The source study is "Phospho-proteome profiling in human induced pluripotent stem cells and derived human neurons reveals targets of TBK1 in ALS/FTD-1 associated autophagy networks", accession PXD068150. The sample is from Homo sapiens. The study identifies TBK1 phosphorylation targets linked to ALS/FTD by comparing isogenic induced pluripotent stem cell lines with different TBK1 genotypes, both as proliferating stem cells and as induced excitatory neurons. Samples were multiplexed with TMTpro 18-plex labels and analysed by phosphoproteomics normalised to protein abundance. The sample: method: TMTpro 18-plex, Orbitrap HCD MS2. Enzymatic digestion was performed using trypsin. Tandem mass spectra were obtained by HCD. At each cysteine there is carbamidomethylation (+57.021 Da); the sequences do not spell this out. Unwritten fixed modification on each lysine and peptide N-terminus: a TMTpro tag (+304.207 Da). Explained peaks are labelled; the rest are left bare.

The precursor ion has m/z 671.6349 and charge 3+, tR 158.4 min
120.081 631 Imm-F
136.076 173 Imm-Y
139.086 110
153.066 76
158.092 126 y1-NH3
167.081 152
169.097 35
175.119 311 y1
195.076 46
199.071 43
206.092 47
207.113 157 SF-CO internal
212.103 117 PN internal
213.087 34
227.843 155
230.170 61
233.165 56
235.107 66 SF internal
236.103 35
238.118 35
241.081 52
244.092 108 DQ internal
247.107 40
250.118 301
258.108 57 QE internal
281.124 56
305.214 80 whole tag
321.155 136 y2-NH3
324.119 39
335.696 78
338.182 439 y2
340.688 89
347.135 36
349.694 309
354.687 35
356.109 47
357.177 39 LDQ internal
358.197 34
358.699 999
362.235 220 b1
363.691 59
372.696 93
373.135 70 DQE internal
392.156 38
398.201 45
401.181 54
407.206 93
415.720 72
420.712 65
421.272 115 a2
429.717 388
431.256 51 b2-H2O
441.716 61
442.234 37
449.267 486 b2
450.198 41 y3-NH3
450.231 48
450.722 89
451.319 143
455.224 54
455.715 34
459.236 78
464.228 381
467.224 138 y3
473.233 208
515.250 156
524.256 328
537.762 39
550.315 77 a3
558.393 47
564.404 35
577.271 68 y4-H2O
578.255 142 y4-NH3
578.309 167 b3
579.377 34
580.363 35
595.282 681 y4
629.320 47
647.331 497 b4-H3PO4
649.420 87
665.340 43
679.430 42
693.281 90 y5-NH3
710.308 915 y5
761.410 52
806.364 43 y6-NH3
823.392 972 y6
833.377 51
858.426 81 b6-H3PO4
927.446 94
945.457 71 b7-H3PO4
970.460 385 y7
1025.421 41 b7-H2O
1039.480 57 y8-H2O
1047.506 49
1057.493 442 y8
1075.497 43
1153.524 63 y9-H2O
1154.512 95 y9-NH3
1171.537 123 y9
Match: GSES[+79.9663]PNSFLDQEYR 0.99
Formula: C77[13C]7H127N20[15N]2O33P
Calculated mass: 2011.8849 Da
Explained intensity: 58%
Bonds covered: 12 of 13
From protein: Connector enhancer of kinase suppressor of ras 2 (CNKSR2, Q8WXI2)
Protein positions: 387-400
Neutral mass: 2011.883 Da
Stretches of unproven order: S4-P5